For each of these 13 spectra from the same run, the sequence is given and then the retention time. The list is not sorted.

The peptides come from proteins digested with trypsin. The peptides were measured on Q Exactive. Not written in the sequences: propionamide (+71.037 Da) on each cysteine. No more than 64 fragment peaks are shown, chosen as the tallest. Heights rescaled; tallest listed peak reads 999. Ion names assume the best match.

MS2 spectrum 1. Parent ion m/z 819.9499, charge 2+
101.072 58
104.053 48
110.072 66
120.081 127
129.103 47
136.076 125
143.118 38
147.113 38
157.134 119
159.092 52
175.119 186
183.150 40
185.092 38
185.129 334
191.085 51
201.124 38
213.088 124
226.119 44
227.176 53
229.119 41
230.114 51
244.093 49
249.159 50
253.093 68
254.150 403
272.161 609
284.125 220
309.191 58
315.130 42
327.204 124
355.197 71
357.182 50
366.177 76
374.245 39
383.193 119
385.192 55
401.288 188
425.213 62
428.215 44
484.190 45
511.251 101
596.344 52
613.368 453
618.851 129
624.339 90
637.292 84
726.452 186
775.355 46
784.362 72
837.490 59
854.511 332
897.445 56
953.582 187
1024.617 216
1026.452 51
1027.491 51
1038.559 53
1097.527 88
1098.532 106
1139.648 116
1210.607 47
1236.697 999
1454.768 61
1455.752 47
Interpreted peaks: y1 = 175.119 | y3 = 401.288 | y5 = 613.368 | y6 = 726.452 | y7 = 854.511 | y8 = 953.582 | y9 = 1024.617 | y10 = 1139.648 | y11 = 1236.697 | y11 2+ = 618.851 | y13 = 1454.768 | b2 = 185.129 | b3 = 272.161 | y5-NH3 = 596.344 | y7-NH3 = 837.490 | b3-H2O = 254.150 | b4-H2O = 385.192 | a2 = 157.134 | internal PD-CO = 185.092 | internal DL-CO = 201.124 | internal PD = 213.088 | internal LL = 227.176 | internal DL = 229.119 | internal PDA = 284.125 | internal PDAV = 383.193 | internal PDAVQ = 511.251 | internal PDAVQI = 624.339 | imm(Q) = 101.072 | imm(M) = 104.053
Candidate sequences:
#1 IASMPDAVQIPDLLR, probability 99%
Recorded at 50.7 min

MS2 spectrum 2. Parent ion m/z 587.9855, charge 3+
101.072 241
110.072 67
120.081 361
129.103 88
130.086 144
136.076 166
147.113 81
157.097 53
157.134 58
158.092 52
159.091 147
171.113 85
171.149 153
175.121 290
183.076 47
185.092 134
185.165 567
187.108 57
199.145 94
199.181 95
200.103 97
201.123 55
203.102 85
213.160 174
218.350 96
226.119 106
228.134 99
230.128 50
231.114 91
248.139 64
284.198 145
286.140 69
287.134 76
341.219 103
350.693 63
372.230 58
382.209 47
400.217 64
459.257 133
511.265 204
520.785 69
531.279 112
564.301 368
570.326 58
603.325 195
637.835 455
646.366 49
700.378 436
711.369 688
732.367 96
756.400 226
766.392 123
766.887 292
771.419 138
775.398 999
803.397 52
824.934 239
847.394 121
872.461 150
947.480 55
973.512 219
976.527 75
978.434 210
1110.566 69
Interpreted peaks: y1 = 175.121 | y6 = 756.400 | y8 2+ = 520.785 | y9 2+ = 564.301 | y10 2+ = 637.835 | y11 2+ = 711.369 | y12 2+ = 775.398 | y13 2+ = 824.934 | b2 = 213.160 | b3 = 341.219 | y1-NH3 = 158.092 | y2-NH3 = 287.134 | y9-NH3 = 1110.566 | y12-H2O 2+ = 766.392 | y12-NH3 2+ = 766.887 | a2 = 185.165 | internal PQ = 226.119 | internal VQ = 228.134 | imm(Q) = 101.072 | imm(F) = 120.081
Candidate sequences:
#1 IVQFFSQRPQVQER, probability 99%
Recorded at 31.0 min

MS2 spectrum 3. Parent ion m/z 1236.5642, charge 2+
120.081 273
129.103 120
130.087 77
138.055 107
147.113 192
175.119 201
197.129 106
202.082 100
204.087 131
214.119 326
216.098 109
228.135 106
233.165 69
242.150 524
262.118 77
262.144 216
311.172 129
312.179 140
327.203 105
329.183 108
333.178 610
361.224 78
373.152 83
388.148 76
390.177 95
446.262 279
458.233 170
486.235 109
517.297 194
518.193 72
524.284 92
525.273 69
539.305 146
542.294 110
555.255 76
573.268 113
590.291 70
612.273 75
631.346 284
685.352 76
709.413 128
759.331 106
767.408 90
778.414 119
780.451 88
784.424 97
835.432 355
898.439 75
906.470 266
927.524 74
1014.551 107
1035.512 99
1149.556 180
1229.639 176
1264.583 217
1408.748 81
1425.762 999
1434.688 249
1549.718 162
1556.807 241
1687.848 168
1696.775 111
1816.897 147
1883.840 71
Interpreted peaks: y1 = 147.113 | y2 = 262.144 | y3 = 333.178 | y4 = 446.262 | y5 = 517.297 | y6 = 631.346 | y7 = 778.414 | y8 = 835.432 | y9 = 906.470 | y10 = 1035.512 | y11 = 1149.556 | y12 = 1264.583 | y14 = 1434.688 | y15 = 1549.718 | y16 = 1696.775 | b3 = 242.150 | b6 = 590.291 | y1-H2O = 129.103 | y1-NH3 = 130.087 | b5-NH3 = 486.235 | b6-NH3 = 573.268 | b8-NH3 = 759.331 | internal NS = 202.082 | internal FN = 262.118 | internal NSGE = 388.148 | internal AGFN = 390.177 | imm(F) = 120.081
Candidate sequences:
#1 GALFNSGEFDGLDNEAGFNAIADK, probability 90%
Recorded at 49.9 min

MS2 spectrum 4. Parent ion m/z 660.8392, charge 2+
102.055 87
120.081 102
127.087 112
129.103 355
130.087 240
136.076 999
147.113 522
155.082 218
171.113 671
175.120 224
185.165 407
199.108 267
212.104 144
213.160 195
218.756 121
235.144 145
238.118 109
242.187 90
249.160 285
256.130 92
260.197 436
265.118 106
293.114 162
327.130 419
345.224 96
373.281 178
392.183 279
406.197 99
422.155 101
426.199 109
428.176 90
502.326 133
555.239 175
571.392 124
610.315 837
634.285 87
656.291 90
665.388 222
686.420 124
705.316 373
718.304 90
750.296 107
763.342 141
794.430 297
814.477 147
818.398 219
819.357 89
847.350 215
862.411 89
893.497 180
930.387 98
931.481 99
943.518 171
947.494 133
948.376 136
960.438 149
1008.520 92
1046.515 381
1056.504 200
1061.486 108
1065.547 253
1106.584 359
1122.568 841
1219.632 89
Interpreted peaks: y1 = 147.113 | y2 = 260.197 | y3 = 373.281 | y4 = 502.326 | y5 = 665.388 | y6 = 794.430 | y7 = 893.497 | y8 = 1008.520 | y9 = 1065.547 | y10 = 1122.568 | y11 = 1219.632 | y11 2+ = 610.315 | b2 = 199.108 | b3 = 256.130 | b5 = 428.176 | b7 = 656.291 | b8 = 819.357 | b10 = 1061.486 | y1-H2O = 129.103 | y1-NH3 = 130.087 | y2-H2O = 242.187 | b3-H2O = 238.118 | b9-H2O = 930.387 | a2 = 171.113 | internal PG-CO = 127.087 | internal PG = 155.082 | internal PGG = 212.104 | internal EY-CO = 265.118 | internal EY = 293.114 | internal PGGD = 327.130 | internal YEI = 406.197 | internal EYE = 422.155 | internal PGGDV = 426.199 | internal PGGDVE = 555.239 | imm(E) = 102.055 | imm(Y) = 136.076
Candidate sequences:
#1 TPGGDVEYEILK, probability 99%
Apparently also in the isolation window: YLDLIANEESR, 2+, precursor 661.83. Ions: y1 = 175.120 | b3 = 392.183 | y6 = 705.316 | y7 = 818.398 | y8 = 931.481 | y9 = 1046.515
Recorded at 34.8 min

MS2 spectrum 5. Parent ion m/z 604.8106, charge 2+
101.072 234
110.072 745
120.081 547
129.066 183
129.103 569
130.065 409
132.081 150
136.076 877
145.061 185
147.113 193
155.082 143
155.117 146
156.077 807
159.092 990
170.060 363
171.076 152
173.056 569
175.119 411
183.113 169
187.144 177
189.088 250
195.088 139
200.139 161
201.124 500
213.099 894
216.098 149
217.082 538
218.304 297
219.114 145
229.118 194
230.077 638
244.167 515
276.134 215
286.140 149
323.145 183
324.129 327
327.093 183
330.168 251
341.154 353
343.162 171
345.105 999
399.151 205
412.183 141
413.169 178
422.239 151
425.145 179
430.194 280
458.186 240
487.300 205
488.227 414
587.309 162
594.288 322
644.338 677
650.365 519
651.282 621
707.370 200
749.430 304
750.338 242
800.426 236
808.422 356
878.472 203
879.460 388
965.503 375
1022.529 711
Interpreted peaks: y1 = 175.119 | y4 = 487.300 | y5 = 650.365 | y6 = 749.430 | y7 = 878.472 | y8 = 965.503 | y9 = 1022.529 | imm(Q) = 101.072 | imm(Y) = 136.076 | imm(W) = 159.092
Candidate sequences:
#1 WGSEVYQALR, probability 99%
Recorded at 34.7 min

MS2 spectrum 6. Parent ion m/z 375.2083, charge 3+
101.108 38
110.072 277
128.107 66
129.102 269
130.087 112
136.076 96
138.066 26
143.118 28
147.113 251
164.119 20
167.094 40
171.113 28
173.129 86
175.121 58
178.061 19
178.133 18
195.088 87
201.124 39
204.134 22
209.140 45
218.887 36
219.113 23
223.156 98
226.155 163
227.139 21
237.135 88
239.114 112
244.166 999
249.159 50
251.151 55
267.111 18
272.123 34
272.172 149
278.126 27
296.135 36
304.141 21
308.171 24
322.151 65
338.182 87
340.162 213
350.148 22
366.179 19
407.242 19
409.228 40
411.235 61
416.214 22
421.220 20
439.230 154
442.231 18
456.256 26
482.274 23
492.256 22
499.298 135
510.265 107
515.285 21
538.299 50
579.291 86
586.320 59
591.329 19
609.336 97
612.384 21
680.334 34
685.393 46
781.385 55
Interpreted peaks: y1 = 147.113 | y2 = 244.166 | y4 = 416.214 | y5 = 515.285 | y6 = 586.320 | y7 = 685.393 | b2 = 201.124 | b4 = 439.230 | b5 = 538.299 | b6 = 609.336 | y1-H2O = 129.102 | y1-NH3 = 130.087 | y2-H2O = 226.155 | y2-NH3 = 227.139 | b4-H2O = 421.220 | b6-H2O = 591.329 | a2 = 173.129 | a4 = 411.235 | internal VA-CO = 143.118 | internal VA = 171.113 | internal HV-CO = 209.140 | internal HV = 237.135 | internal TH = 239.114 | internal VGD = 272.123 | internal HVA = 308.171 | internal TTH-H2O = 322.151 | internal THV = 338.182 | internal TTH = 340.162 | internal HVAV = 407.242 | imm(K) = 101.108 | imm(H) = 110.072
Candidate sequences:
#1 VTTHVAVGDPK, probability 99%
Recorded at 16.8 min

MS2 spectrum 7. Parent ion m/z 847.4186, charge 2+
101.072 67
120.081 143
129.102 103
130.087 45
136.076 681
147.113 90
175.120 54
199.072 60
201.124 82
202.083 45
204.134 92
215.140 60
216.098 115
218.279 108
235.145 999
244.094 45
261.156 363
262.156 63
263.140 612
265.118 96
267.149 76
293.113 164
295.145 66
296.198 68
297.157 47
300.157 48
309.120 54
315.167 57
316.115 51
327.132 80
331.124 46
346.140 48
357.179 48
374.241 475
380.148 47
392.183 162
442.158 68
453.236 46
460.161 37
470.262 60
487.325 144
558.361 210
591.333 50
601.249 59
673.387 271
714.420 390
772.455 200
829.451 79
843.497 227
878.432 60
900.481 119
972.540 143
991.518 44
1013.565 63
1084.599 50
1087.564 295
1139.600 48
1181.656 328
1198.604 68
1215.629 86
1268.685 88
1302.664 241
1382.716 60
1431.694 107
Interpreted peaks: y1 = 147.113 | y2 = 204.134 | y3 = 261.156 | y4 = 374.241 | y5 = 487.325 | y6 = 558.361 | y7 = 673.387 | y8 = 772.455 | y9 = 843.497 | y10 = 972.540 | y11 = 1087.564 | y12 = 1215.629 | y13 = 1302.664 | y14 = 1431.694 | b2 = 263.140 | b3 = 392.183 | y1-H2O = 129.102 | y1-NH3 = 130.087 | y12-NH3 = 1198.604 | a2 = 235.145 | internal SQ = 216.098 | internal QD = 244.094 | internal YE-CO = 265.118 | internal YE = 293.113 | internal EAV = 300.157 | internal DEA = 316.115 | internal SQD = 331.124 | internal AVDA = 357.179 | internal YES = 380.148 | imm(Q) = 101.072 | imm(Y) = 136.076
Candidate sequences:
#1 VYESQDEAVDAILGGK, probability 99%
Recorded at 40.8 min

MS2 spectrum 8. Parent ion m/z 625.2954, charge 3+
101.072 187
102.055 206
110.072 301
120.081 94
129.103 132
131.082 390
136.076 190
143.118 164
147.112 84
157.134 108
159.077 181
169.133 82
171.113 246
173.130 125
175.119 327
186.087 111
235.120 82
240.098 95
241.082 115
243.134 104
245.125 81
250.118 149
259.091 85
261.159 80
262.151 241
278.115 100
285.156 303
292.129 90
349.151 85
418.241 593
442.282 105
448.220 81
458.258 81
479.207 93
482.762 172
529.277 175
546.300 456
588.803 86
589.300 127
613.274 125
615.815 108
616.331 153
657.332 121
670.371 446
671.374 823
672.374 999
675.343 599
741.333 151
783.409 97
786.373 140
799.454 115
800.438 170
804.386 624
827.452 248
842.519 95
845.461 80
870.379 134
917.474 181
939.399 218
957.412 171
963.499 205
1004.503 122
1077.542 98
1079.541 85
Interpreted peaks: y1 = 175.119 | y2 = 262.151 | y4 = 418.241 | y5 = 546.300 | y6 = 675.343 | y7 = 804.386 | y8 = 917.474 | y9 = 1004.503 | b2 = 159.077 | b6 = 613.274 | b7 = 741.333 | b8 = 870.379 | b9 = 957.412 | b9 2+ = 479.207 | y2-NH3 = 245.125 | y5-NH3 = 529.277 | y6-H2O = 657.332 | y7-H2O = 786.373 | b9-H2O = 939.399 | a2 = 131.082 | internal QG = 186.087 | internal EE-H2O = 241.082 | internal LE = 243.134 | internal EE = 259.091 | internal QGV = 285.156 | imm(Q) = 101.072 | imm(E) = 102.055 | imm(H) = 110.072
Candidate sequences:
#1 SAGM[Oxidation]HLQESLEEQGVSR, probability 99%
Recorded at 23.8 min

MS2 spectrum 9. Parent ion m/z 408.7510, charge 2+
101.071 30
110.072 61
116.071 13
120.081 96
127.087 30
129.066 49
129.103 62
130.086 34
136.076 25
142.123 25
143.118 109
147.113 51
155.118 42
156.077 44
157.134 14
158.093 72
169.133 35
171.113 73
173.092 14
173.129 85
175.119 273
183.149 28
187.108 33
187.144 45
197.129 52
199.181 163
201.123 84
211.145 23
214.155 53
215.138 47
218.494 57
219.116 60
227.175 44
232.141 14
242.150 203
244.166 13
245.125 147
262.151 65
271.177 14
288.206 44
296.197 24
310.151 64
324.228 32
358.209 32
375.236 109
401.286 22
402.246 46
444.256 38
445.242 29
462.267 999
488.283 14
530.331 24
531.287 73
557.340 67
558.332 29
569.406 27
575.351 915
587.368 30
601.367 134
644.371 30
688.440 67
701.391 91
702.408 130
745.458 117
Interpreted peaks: y1 = 175.119 | y2 = 262.151 | y3 = 375.236 | y4 = 462.267 | y5 = 575.351 | y6 = 688.440 | y7 = 745.458 | b2 = 129.066 | b3 = 242.150 | y1-NH3 = 158.093 | y2-NH3 = 245.125 | y3-NH3 = 358.209 | y4-H2O = 444.256 | y4-NH3 = 445.242 | y5-H2O = 557.340 | a2 = 101.071 | a3 = 214.155 | internal GI-CO = 143.118 | internal GI = 171.113 | internal IS-CO = 173.129 | internal II-CO = 199.181 | internal IS = 201.123 | internal II = 227.175
Candidate sequences:
#1 AGIISISR, probability 99%
Recorded at 26.9 min

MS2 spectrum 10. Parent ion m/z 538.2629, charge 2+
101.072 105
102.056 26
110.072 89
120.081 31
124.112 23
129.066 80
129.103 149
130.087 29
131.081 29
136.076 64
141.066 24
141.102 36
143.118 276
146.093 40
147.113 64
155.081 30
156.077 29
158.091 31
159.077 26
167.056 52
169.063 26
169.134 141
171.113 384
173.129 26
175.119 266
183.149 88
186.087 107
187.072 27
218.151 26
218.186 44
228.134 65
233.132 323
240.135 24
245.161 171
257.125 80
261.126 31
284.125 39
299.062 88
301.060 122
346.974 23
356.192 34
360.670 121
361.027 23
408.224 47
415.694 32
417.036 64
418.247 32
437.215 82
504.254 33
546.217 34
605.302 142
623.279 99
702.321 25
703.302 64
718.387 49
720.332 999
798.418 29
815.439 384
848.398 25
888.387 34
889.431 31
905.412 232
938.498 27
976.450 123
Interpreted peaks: y1 = 175.119 | y3 = 437.215 | y5 = 623.279 | y6 = 720.332 | y6 2+ = 360.670 | y7 = 848.398 | y8 = 905.412 | y9 = 976.450 | b2 = 171.113 | b3 = 228.134 | b4 = 356.192 | y1-NH3 = 158.091 | y6-H2O = 702.321 | y6-NH3 = 703.302 | y7-H2O 2+ = 415.694 | y8-NH3 = 888.387 | a2 = 143.118 | internal AG = 129.066 | internal PG = 155.081 | internal GE-CO = 159.077 | internal GQ = 186.087 | internal GE = 187.072 | internal AGQ = 257.125 | internal PGE = 284.125 | internal PGEFD = 546.217 | imm(Q) = 101.072 | imm(E) = 102.056 | imm(F) = 120.081
Candidate sequences:
#1 VAGQPGEFDR, probability 99%
Apparently also in the isolation window: M[Oxidation]LPITSQNR, 2+, precursor 538.28. Ions: b2 = 261.126 | y4 = 504.254 | y5 = 605.302 | y6 = 718.387 | y7 = 815.439
Recorded at 20.0 min

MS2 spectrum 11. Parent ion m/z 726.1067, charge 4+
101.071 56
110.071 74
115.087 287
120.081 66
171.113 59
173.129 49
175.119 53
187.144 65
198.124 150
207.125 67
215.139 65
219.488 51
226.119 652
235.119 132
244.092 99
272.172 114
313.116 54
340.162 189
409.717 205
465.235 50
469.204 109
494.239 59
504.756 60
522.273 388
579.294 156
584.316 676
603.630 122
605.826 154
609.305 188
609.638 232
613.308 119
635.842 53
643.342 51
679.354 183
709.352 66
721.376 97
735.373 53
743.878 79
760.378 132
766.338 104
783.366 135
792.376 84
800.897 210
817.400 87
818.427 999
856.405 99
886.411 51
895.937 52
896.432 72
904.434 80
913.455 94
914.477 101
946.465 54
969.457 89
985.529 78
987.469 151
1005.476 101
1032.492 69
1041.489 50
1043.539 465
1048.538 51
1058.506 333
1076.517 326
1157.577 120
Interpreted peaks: y1 = 175.119 | y2 = 272.172 | y5 = 584.316 | y6 = 721.376 | y7 = 818.427 | y7 2+ = 409.717 | y9 = 1043.539 | y9 2+ = 522.273 | y10 = 1157.577 | y10 2+ = 579.294 | y11 2+ = 635.842 | y12 2+ = 679.354 | y13 2+ = 743.878 | y14 2+ = 800.897 | y16 2+ = 913.455 | y16 3+ = 609.305 | y24 3+ = 896.432 | b2 = 215.139 | b5 = 613.308 | b6 = 760.378 | b7 = 817.400 | b8 = 904.434 | b9 = 1005.476 | b10 = 1076.517 | y8-NH3 2+ = 465.235 | y14-NH3 2+ = 792.376 | y15-NH3 2+ = 856.405 | b9-H2O = 987.469 | b9-H2O 2+ = 494.239 | b10-H2O = 1058.506 | b18-H2O 2+ = 969.457 | a2 = 187.144 | internal PQ-CO = 198.124 | internal PH-CO = 207.125 | internal PQ = 226.119 | internal PH = 235.119 | internal NE = 244.092 | internal PQN = 340.162 | internal PQNE = 469.204 | imm(Q) = 101.071 | imm(H) = 110.071 | imm(F) = 120.081 | y16 3+ iso1 = 609.638
Candidate sequences:
#1 LTFNHFGSTAPQNESLNPQPHPTNPR, probability 99%
Recorded at 28.4 min

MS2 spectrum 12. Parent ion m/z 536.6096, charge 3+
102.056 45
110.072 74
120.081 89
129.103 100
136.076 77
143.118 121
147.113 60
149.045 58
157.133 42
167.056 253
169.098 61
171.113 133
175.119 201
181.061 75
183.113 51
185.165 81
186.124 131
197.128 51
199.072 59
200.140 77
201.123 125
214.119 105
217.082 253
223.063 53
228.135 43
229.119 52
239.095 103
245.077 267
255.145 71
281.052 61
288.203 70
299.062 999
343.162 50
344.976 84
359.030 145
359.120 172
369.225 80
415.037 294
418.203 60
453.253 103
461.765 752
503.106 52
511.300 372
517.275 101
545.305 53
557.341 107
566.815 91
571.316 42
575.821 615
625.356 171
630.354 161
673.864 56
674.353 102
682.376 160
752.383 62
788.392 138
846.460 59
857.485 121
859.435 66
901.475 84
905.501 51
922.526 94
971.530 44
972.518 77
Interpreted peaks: y1 = 175.119 | y3 = 369.225 | y9 = 922.526 | y9 2+ = 461.765 | y10 2+ = 511.300 | y11 2+ = 575.821 | y12 2+ = 625.356 | y13 2+ = 682.376 | b2 = 245.077 | b3 = 359.120 | y2-NH3 = 255.145 | y9-NH3 = 905.501 | y9-NH3 2+ = 453.253 | y11-H2O 2+ = 566.815 | y13-NH3 2+ = 673.864 | a2 = 217.082 | internal VP = 197.128 | internal VE-CO = 201.123 | internal VE = 229.119 | internal ENV = 343.162 | imm(E) = 102.056
Candidate sequences:
#1 DENVEVPSVGGRPPR, probability 99%
Apparently also in the isolation window: VNGGLLVQDR, 2+, precursor 535.80. Ions: b2 = 214.119 | y3 = 418.203 | y4 = 517.275 | y5 = 630.354 | y8 = 857.485 | y9 = 971.530
Recorded at 24.1 min

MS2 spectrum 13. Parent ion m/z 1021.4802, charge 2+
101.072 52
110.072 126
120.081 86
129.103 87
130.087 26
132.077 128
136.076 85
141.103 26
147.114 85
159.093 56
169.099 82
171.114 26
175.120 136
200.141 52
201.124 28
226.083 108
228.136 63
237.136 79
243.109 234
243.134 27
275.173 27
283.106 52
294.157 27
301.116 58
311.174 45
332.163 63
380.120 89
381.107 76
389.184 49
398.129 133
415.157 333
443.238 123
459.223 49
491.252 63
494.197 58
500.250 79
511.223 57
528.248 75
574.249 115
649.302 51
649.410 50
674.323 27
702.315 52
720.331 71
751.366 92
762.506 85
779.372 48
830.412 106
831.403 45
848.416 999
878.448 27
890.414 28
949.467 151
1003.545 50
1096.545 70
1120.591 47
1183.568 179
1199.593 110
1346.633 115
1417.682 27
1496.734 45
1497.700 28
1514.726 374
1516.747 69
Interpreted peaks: y1 = 147.114 | y3 = 275.173 | y5 = 491.252 | y7 = 751.366 | y8 = 848.416 | y9 = 949.467 | y10 = 1096.545 | y11 = 1183.568 | y12 = 1346.633 | y13 = 1417.682 | y14 = 1514.726 | b2 = 243.109 | b4 = 415.157 | b5 = 528.248 | y1-H2O = 129.103 | y1-NH3 = 130.087 | y2-H2O = 200.141 | y2-NH3 = 201.124 | y8-H2O = 830.412 | y8-NH3 = 831.403 | y14-H2O = 1496.734 | y14-NH3 = 1497.700 | b2-NH3 = 226.083 | b3-NH3 = 283.106 | b4-NH3 = 398.129 | b5-NH3 = 511.223 | a5 = 500.250 | internal PA-CO = 141.103 | internal PA = 169.099 | internal QGD = 301.116 | internal PAY = 332.163 | internal TPPY = 459.223 | imm(Q) = 101.072 | imm(F) = 120.081 | imm(Y) = 136.076
Candidate sequences:
#1 NQGDLPAYSFTPPYTDGAK, probability 99%
Recorded at 38.7 min